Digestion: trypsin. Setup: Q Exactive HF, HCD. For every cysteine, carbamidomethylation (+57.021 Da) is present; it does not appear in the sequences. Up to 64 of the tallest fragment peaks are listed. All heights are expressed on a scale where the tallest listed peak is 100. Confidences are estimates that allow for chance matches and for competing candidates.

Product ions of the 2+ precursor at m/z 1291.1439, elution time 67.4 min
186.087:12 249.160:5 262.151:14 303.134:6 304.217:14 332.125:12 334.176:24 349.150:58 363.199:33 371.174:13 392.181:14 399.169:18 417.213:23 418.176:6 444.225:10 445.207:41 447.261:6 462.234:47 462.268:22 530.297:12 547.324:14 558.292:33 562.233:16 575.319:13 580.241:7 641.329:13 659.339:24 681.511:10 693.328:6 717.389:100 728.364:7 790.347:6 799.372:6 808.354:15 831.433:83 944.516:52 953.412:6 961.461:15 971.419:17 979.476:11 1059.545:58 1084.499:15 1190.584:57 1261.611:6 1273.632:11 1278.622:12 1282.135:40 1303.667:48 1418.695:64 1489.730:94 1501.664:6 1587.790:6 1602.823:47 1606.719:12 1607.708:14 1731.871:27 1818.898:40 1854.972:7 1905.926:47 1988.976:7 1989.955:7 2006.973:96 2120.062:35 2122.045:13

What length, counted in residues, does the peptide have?
Number of residues: 24.

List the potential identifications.
QGYLITSSELADLMDINPSAVTSR
Estimated confidence: almost certain, 99%

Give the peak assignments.
y2 at 262.15; y3 at 363.20; y4 at 462.27; y7 at 717.39; y8 at 831.43; y9 at 944.52; y10 at 1059.55; y11 at 1190.58; y12 at 1303.67; y13 at 1418.70; y14 at 1489.73; y15 at 1602.82; y16 at 1731.87; y17 at 1818.90; y18 at 1905.93; y19 at 2006.97; b2 at 186.09; b3 at 349.15; b4 at 462.23; b5 at 575.32; b9 at 979.48; b12 at 1278.62; y19-H2O at 1988.98; y19-NH3 at 1989.96; b3-NH3 at 332.13; b4-H2O at 444.23; b4-NH3 at 445.21; b5-NH3 at 558.29; b6-NH3 at 659.34; b9-H2O at 961.46; a5 at 547.32; prec-H2O 2+ at 1282.14; GYL internal at 334.18; GYLI internal at 447.26

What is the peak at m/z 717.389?
m/z 717.389: y7, the last 7 residues (PSAVTSR), charge 1+.